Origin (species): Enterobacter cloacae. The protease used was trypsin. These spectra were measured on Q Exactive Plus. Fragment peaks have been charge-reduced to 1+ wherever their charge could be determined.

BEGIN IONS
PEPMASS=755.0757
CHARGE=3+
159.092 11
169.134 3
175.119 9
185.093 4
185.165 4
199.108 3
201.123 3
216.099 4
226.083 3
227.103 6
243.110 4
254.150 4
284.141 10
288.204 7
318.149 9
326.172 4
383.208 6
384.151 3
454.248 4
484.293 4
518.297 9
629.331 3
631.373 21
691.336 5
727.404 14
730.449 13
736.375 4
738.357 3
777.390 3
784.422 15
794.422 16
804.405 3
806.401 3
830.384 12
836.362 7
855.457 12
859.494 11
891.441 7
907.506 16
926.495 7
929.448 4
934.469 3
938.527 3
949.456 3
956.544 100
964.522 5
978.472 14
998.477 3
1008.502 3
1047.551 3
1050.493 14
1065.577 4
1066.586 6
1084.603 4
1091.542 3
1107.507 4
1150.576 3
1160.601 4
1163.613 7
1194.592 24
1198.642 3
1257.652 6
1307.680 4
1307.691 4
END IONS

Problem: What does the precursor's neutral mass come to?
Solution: From (m/z − 1.00728) × 3 we get 2262.205 Da.

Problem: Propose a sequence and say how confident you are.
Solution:
  KQQVFYIGTNQPEVLTEIR | 99%

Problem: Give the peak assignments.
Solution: 175.119 (y1); 199.108 (internal PE-CO); 216.099 (internal TN); 227.103 (internal PE); 243.110 (internal NQ); 288.204 (y2); 326.172 (internal PEV); 484.293 (b4); 518.297 (y4); 631.373 (y5); 730.449 (y6); 777.390 (b6-NH3); 794.422 (b6); 859.494 (y7); 907.506 (b7); 938.527 (y8-H2O); 956.544 (y8); 964.522 (b8); 1065.577 (b9); 1066.586 (y9-H2O); 1084.603 (y9); 1198.642 (y10); 1307.680 (b11)

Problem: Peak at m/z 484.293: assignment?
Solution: m/z 484.293 is labelled b4, which refers to the first 4 residues (KQQV), charge 1+.

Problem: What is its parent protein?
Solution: Quinone-dependent D-lactate dehydrogenase (dld, A0ABD0BRJ8), residues 275 to 293.